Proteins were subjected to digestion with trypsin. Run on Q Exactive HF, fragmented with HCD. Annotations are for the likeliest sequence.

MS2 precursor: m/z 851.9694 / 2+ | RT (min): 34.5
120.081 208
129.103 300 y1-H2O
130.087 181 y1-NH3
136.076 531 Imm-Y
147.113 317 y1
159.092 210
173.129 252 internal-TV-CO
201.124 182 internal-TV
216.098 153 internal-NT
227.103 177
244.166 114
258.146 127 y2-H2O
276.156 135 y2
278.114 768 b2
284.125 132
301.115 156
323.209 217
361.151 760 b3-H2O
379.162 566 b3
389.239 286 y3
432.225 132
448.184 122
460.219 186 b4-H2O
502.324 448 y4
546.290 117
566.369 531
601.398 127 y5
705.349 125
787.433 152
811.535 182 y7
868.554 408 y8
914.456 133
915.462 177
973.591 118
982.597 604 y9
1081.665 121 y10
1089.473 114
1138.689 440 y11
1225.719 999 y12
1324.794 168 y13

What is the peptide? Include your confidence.
YNTVSGVNGPLVILEK - 99%

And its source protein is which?
V-type proton ATPase subunit B (VMA2, P16140), residues 28 to 43.